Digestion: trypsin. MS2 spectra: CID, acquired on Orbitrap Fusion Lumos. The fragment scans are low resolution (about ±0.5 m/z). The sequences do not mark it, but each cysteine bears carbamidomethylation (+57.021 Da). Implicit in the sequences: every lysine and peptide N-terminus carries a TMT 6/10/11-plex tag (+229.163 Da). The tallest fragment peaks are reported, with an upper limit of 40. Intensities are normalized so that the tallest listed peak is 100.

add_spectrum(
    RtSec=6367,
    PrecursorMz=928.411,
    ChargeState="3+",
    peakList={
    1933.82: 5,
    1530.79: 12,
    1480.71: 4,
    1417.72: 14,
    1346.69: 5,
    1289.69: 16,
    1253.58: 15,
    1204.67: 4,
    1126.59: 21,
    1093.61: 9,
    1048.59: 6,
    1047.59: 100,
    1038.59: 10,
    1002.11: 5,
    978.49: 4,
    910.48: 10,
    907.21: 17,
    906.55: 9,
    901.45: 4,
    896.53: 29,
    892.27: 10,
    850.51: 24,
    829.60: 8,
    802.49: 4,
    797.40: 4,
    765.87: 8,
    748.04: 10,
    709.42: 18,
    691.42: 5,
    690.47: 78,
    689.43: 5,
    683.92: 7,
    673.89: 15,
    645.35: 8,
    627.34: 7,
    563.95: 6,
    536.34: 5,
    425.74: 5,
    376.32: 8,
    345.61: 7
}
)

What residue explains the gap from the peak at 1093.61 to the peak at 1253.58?
Gap: 159.97 | Match: cysteine (C) with carbamidomethylation | Residue mass: 160.03

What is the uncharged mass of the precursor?
Mass (neutral) 2782.211 Da, computed as (m/z − 1.00728) × 3.

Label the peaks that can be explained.
- 376.32: y(1)
- 536.34: y(2)
- 690.47: y(4)
- 850.51: y(5)
- 425.74: y(5)++
- 978.49: y(6)
- 1093.61: y(7)
- 1253.58: y(8)
- 627.34: y(8)++
- 683.92: y(9)++
- 748.04: y(11)++
- 829.60: y(12)++
- 906.55: b(5)
- 1126.59: b(7)
- 563.95: b(7)++
- 1289.69: b(8)
- 645.35: b(8)++
- 1346.69: b(9)
- 673.89: b(9)++
- 1417.72: b(10)
- 709.42: b(10)++
- 1530.79: b(11)
- 765.87: b(11)++
- 1933.82: b(14)
- 1047.59: b(15)++
- 1204.67: b(18)++
- 1038.59: b(15)-H2O++
- 691.42: y(4) isotope

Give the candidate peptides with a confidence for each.
CQCLDGYYGALCDQCPGCK
Certainty: 99%
Alternatives: nothing close

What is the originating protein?
Integrin beta-7 (ITGB7, P26010), residues 624 to 642.

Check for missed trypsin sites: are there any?
None were missed.